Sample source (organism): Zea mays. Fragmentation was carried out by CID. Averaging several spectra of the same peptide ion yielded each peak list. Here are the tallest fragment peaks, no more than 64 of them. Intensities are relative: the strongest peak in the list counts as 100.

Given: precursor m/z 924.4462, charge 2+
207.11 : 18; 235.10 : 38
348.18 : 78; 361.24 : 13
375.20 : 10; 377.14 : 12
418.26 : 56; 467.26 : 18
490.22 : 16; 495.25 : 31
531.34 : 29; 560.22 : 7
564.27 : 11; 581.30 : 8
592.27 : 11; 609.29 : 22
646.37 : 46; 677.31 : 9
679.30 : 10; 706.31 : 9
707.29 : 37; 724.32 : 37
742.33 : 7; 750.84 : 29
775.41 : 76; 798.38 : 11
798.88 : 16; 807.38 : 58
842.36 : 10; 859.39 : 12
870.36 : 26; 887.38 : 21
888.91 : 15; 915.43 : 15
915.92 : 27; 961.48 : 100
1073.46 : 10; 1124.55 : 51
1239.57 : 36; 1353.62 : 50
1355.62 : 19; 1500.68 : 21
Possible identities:
* AYLFNDYWEDIGTIK [99%]
Formula: C88H122N18O26; Calculated mass: 1846.8778 Da; Matched intensity: 95%; Bonds covered: 12 of 14
Annotation: 207.11 a2, 235.10 b2, 348.18 b3, 361.24 y3, 375.20 internal-LFN, 377.14 internal-FND, 418.26 y4, 467.26 a4, 490.22 internal-LFND, 495.25 b4, 531.34 y5, 581.30 a5, 592.27 b5-NH3, 609.29 b5, 646.37 y6, 677.31 y11²⁺, 706.31 b6-H2O, 707.29 b6-NH3, 724.32 b6, 742.33 y12-NH3²⁺, 750.84 y12²⁺, 775.41 y7, 798.38 y13-H2O²⁺, 798.88 y13-NH3²⁺, 807.38 y13²⁺, 859.39 a7, 870.36 b7-NH3, 887.38 b7, 888.91 y14²⁺, 915.43 parent-H2O²⁺, 915.92 parent-NH3²⁺, 961.48 y8, 1073.46 b8, 1124.55 y9, 1239.57 y10, 1353.62 y11, 1500.68 y12